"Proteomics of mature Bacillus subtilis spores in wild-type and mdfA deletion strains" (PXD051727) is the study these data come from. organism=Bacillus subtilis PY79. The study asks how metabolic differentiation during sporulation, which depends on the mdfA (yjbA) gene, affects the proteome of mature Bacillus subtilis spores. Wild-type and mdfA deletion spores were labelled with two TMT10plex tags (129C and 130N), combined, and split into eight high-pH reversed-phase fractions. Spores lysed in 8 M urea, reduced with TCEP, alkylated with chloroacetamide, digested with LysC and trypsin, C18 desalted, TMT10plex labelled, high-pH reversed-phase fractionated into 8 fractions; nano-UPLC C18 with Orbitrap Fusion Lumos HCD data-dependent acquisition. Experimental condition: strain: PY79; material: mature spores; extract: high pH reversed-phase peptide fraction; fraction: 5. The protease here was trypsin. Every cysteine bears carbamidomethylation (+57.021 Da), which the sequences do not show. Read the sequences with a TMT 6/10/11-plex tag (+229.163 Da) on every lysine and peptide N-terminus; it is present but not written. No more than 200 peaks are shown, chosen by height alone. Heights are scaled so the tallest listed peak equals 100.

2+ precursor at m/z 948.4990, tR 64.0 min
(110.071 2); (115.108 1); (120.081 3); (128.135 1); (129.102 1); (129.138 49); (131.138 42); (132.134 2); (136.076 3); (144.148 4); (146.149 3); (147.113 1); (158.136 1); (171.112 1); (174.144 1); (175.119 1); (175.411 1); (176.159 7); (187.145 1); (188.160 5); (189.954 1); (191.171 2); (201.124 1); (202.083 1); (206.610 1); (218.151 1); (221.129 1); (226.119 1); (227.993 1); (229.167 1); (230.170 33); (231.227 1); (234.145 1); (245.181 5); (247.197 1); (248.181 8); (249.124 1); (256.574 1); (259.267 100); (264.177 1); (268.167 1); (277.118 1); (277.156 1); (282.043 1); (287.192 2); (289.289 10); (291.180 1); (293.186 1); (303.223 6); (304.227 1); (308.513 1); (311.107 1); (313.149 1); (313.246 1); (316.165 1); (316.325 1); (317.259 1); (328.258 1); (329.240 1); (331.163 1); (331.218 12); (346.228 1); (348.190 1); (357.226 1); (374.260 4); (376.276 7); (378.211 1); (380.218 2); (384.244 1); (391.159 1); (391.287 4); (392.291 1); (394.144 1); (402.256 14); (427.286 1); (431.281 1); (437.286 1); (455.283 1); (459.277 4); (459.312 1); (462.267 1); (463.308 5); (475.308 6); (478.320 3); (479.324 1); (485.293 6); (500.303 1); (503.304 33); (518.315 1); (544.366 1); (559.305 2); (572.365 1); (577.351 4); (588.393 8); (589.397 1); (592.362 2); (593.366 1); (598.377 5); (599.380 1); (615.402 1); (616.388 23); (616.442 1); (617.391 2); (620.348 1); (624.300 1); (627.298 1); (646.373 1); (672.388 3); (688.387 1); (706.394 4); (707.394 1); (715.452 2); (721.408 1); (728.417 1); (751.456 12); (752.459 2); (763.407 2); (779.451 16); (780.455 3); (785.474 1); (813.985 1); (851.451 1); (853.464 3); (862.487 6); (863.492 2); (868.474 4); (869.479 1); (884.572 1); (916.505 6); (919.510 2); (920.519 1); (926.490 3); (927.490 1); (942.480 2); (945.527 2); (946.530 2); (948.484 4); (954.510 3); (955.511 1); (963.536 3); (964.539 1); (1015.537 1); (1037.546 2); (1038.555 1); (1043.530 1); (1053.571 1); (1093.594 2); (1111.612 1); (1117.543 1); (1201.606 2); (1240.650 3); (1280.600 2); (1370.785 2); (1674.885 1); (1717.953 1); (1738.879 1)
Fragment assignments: reporter = 129.14, reporter = 131.14, b3 = 503.30, cleaved tag = 230.17, b4 = 616.39, b5 = 779.45, b2 = 402.26, b1 = 331.22, a5 = 751.46, a4 = 588.39, y1 = 376.28, b3-H2O = 485.29, a1 = 303.22, a3 = 475.31, b4-H2O = 598.38, y2 = 463.31, y3 = 577.35, y4 = 706.39, a2 = 374.26, y6 = 954.51, y5 = 853.46, imm F = 120.08, b5 isotope = 780.46, imm Y = 136.08, a5 isotope = 752.46, y8 = 1280.60, b6 = 942.48, b4 isotope = 617.39, b7 = 1043.53, b2-H2O = 384.24, y7 = 1117.54, a4 isotope = 589.40, a7 = 1015.54, y4-H2O = 688.39, internal-FEN = 391.16, reporter = 128.14, b4-H2O isotope = 599.38, y6 isotope = 955.51, a1 isotope = 304.23, y4 isotope = 707.39
Plausible peptides:
  TATIYM(+31.99)TFENSK - 90%
PTMs: dioxidation on M6
Precursor error: +4.3 ppm
Intensity explained: 53%
Bond coverage: 11 of 11
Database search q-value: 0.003
Source protein: Spore coat protein GerQ (gerQ, P39620)
Location: 110-121
Protein's organism: Bacillus subtilis
Observed mass: 1894.983 Da
Order taken from the database: none